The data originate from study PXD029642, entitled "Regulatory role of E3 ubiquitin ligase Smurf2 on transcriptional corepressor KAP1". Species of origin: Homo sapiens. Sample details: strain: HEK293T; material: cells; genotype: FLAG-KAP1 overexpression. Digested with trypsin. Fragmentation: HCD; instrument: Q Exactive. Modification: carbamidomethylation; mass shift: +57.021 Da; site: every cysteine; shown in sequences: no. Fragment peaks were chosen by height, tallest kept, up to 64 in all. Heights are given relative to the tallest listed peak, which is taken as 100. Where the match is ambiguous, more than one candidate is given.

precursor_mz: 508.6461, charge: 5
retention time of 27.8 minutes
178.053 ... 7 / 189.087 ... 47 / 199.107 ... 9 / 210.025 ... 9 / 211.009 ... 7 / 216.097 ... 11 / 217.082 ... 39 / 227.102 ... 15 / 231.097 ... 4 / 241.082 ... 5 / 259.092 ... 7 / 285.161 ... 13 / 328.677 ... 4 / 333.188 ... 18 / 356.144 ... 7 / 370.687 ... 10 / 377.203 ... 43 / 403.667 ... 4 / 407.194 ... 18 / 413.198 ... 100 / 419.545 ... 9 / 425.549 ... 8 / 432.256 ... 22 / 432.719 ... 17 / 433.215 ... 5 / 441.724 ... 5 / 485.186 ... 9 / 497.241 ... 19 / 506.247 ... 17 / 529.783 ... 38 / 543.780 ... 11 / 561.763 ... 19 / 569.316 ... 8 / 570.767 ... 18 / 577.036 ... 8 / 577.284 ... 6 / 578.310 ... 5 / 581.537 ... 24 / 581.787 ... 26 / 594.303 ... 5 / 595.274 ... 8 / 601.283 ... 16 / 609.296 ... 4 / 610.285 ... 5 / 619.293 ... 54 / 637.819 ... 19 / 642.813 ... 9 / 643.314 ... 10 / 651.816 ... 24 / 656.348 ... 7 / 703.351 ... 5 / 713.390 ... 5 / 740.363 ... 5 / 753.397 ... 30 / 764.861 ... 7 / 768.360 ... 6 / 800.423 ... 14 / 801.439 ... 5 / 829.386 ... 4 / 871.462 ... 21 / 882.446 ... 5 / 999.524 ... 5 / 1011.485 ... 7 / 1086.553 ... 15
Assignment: SESQASRKEEGLPEEEPSHVTGR 0.99
Formula: C103H167N33O42; Monoisotopic mass: 2538.1946 Da; Error: -0.2 ppm; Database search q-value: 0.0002; Species: Homo sapiens; Observed mass: 2538.194 Da
Identified fragments: y3+ = 333.188 | y4+ = 432.256 | y5+ = 569.316 | y5++ = 285.161 | y6+ = 656.348 | y6++ = 328.677 | y7+ = 753.397 | y7++ = 377.203 | y8+ = 882.446 | y8++ = 441.724 | y9+ = 1011.485 | y9++ = 506.247 | y10++ = 570.767 | y11++ = 619.293 | y11+++ = 413.198 | y19+++ = 703.351 | b2+ = 217.082 | b11++ = 595.274 | b12++ = 651.816 | b14++ = 764.861 | b15++ = 829.386 | y8-H2O++ = 432.719 | y8-NH3++ = 433.215 | y9-H2O++ = 497.241 | y10-H2O++ = 561.763 | y11-H2O++ = 610.285 | b12-H2O++ = 642.813 | a2+ = 189.087 | PE-CO internal = 199.107 | SQ internal = 216.097 | PE internal = 227.102 | EE-CO internal = 231.097 | EE-H2O internal = 241.082 | EE internal = 259.092 | PEE internal = 356.144 | PEEE internal = 485.186 | b12-H2O++ isotope = 643.314